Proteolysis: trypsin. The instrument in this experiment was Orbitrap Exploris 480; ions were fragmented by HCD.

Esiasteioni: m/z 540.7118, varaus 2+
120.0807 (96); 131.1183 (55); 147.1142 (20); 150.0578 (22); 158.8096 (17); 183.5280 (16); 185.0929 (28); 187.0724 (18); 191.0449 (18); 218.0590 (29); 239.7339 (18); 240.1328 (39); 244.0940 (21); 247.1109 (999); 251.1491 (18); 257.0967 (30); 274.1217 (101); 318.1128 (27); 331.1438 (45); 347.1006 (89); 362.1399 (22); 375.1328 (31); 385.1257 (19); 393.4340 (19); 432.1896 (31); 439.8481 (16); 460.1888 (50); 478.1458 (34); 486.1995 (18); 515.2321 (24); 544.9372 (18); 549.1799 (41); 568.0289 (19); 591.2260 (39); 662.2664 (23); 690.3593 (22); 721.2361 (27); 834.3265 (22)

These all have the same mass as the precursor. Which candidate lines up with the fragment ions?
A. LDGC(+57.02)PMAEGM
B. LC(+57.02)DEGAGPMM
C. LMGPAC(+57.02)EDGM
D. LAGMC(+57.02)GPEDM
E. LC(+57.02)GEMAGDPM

The answer is LC(+57.02)GEMAGDPM, option E. Matching the b and y ions to the spectrum gives 1 for A, 2 for B, 1 for C, 1 for D and 9 for E.

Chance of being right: 99%
Peak labels:
| m/z | ion |
|---|---|
| 150.0578 | y1 |
| 187.0724 | internal-GE |
| 218.0590 | internal-C(+57.02)G |
| 244.0940 | internal-AGD |
| 247.1109 | y2 |
| 274.1217 | b2 |
| 318.1128 | internal-GEM |
| 331.1438 | b3 |
| 347.1006 | internal-C(+57.02)GE |
| 362.1399 | y3 |
| 375.1328 | internal-MAGD |
| 432.1896 | a4 |
| 460.1888 | b4 |
| 478.1458 | internal-C(+57.02)GEM |
| 591.2260 | b5 |
| 662.2664 | b6 |
| 834.3265 | b8 |